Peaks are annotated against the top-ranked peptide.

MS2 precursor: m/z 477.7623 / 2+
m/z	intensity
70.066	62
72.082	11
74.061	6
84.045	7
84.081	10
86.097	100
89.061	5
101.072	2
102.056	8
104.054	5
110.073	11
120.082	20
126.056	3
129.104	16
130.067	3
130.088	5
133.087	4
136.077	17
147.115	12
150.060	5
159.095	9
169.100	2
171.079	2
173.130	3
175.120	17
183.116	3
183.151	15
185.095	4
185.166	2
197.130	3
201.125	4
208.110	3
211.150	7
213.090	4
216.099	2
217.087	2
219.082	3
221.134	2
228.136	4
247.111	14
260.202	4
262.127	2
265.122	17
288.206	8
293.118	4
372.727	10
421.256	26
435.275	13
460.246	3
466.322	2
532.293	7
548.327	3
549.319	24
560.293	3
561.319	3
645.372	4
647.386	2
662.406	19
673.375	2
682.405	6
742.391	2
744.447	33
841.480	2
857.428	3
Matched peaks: 175.120 = y1, 288.206 = y2, 435.275 = y3, 549.319 = y4, 662.406 = y5, 293.118 = b2, 532.293 = y4-NH3, 645.372 = y5-NH3, 102.056 = a1, 265.122 = a2, 228.136 = internal LN, 84.045 = imm(E-H2O), 86.097 = imm(L/I), 120.082 = imm(F), 136.077 = imm(Y)
Candidate peptides:
1) EYLNFIR [confident, 98%]
Modified residues: none
Molecular formula: C45H67N11O12
Theoretical neutral mass: 953.4971 Da
Error: +13.6 ppm
Cleavages seen: 5 of 6
Measured neutral mass: 953.510 Da
Termini: one end was not made by the enzyme
Order taken from the database: E1-Y2

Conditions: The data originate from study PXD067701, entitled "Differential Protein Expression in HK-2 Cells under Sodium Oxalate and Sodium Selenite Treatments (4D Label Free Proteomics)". The material is from Homo sapiens. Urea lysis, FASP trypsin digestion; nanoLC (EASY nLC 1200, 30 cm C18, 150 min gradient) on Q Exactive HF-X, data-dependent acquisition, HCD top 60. Experimental condition: strain: HK-2; material: cells. For digestion, trypsin was used. Fragmentation method: HCD.